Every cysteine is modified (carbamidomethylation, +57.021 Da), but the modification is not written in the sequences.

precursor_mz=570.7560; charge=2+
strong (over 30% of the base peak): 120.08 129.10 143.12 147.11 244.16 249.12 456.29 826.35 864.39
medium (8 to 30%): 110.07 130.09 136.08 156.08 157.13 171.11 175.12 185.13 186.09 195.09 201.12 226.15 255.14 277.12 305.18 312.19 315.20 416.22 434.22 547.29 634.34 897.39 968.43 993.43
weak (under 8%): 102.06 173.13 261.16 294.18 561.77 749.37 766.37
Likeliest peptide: FEDDSIESAK (prob. 99%)
Chemical formula: C48H73N11O21 | Matched intensity: 44% | Bond coverage: 7 of 9 | Measured neutral mass: 1139.497 Da
Matched peaks:
ion	m/z
Imm-E	102.06
Imm-F	120.08
y1-H2O	129.10
y1-NH3	130.09
y1	147.11
y2-NH3	201.12
a2	249.12
b2	277.12
y3	305.18
y4-H2O	416.22
y4	434.22
y6	634.34
y7	749.37
y8	864.39
y9	993.43

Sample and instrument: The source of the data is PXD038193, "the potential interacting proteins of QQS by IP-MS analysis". Sample origin: Arabidopsis thaliana. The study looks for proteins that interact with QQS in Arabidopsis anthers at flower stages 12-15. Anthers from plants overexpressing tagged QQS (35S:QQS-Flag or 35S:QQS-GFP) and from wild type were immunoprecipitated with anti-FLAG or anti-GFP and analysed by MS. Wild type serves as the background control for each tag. The protein sample was treated with trypsin for digestion. How were the spectra acquired? On LTQ, using HCD.